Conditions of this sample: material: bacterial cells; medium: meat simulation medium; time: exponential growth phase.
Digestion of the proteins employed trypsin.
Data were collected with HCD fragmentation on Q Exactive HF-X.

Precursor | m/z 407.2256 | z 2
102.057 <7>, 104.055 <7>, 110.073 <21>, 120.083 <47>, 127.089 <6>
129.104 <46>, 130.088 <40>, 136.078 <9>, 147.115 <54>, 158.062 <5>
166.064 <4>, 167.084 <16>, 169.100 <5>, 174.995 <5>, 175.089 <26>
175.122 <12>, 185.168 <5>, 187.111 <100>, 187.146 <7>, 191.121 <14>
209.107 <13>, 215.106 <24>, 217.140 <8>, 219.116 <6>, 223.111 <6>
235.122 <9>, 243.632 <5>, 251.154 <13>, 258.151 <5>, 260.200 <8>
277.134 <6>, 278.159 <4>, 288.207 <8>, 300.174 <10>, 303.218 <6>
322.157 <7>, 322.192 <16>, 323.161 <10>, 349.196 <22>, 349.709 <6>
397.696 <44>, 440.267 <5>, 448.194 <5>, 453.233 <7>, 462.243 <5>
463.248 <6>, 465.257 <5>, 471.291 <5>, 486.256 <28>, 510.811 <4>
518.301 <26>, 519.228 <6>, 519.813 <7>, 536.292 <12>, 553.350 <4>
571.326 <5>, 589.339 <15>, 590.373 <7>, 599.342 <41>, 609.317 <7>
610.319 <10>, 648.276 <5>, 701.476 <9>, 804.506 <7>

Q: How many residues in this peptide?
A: Residue count: 7.

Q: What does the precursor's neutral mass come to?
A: M = (m/z − 1.00728) × 2 = 812.437 Da.

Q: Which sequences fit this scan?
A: DVLHAMK (near certain)

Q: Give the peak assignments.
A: M immonium 104.055 | H immonium 110.073 | y1-18 129.104 | y1-17 130.088 | y1 147.115 | a2 187.111 | int HA 209.107 | b2 215.106 | y4^2 243.632 | int LH 251.154 | y2 278.159 | y5^2 300.174 | int LHA 322.192 | y3 349.196 | y6^2 349.709 | int LHAM 453.233 | b4 465.257 | y4 486.256 | b5 536.292 | y5 599.342

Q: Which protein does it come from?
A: Transcriptional regulator ZurR (zur, A0A1D2K7K0, Brochothrix thermosphacta), residues 41 to 47.

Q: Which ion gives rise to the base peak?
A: Assignment for m/z 187.111: a2, i.e. the first 2 residues (DV), charge 1+, minus CO.

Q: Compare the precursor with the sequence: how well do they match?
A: theoretical_mz=407.2180; error=+18.6 ppm.

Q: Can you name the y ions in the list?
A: y1, y2, y3, y4, y5 and y6.